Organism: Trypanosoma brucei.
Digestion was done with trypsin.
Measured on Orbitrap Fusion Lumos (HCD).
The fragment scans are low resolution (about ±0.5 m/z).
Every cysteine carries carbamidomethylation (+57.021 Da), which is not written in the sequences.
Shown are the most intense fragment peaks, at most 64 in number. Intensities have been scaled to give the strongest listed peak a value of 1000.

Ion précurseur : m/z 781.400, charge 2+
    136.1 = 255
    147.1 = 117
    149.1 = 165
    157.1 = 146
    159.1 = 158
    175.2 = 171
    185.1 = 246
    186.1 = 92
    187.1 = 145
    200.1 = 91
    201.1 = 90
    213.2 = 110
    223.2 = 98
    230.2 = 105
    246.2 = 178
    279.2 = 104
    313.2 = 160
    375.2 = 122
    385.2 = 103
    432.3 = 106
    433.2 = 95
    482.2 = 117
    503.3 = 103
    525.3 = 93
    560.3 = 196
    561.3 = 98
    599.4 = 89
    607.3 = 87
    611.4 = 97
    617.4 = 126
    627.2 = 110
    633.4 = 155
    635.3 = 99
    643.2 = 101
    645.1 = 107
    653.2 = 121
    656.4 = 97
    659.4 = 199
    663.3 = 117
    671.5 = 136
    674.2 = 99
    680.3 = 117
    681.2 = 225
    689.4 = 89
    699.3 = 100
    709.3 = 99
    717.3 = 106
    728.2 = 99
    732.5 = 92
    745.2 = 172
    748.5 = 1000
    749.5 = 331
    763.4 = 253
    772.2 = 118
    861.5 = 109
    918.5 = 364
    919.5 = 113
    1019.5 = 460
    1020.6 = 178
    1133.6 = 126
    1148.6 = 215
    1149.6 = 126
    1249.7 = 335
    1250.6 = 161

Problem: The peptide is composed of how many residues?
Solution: Peptide length = 14 residues.

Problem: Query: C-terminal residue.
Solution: Arginine [R].

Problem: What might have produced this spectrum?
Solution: LAQTETGIPFEEAR (99%)

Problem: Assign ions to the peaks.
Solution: 175.2 = y1, 246.2 = y2, 375.2 = y3, 748.5 = y6, 861.5 = y7, 918.5 = y8, 1019.5 = y9, 1148.6 = y10, 1249.7 = y11, 689.4 = y12++, 185.1 = b2, 313.2 = b3, 633.4 = y5-H2O, 525.3 = b5-H2O, 157.1 = a2 or y1-H2O, 749.5 = y6 iso1, 919.5 = y8 iso1, 1020.6 = y9 iso1, 1149.6 = y10 iso1, 1250.6 = y11 iso1

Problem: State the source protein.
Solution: Kinesin, putative (Tb08.4A8.660, Q57UV7), residues 384 to 397.

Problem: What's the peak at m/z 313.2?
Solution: The signal at m/z 313.2 corresponds to b3, namely the first 3 residues (LAQ), charge 1+.